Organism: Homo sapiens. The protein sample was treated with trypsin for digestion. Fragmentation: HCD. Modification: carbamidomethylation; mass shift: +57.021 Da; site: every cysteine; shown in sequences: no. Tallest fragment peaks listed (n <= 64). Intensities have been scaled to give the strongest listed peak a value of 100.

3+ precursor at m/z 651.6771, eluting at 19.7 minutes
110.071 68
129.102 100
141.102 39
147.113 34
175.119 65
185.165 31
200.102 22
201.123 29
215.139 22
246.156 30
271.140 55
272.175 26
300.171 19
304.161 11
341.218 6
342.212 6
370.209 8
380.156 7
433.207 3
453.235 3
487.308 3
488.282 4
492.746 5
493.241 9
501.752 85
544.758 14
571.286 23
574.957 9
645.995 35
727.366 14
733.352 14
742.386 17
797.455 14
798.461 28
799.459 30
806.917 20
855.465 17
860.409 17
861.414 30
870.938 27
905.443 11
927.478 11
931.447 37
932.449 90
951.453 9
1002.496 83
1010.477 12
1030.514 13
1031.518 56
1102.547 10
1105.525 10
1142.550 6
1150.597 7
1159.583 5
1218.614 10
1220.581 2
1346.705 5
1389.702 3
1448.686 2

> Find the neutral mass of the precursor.
From (m/z − 1.00728) × 3 we get 1952.009 Da.

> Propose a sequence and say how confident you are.
VLEQHKLTKEQWEER
P(correct): 0.95

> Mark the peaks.
110.071  imm(H)
175.119  y1
185.165  a2
304.161  y2
433.207  y3
453.235  b4-NH3
544.758  y8-NH3(2+)
645.995  p-NH3(3+)
742.386  y11(2+)
870.938  y13(2+)
927.478  y14(2+)
1105.525  y8
1218.614  y9
1346.705  y10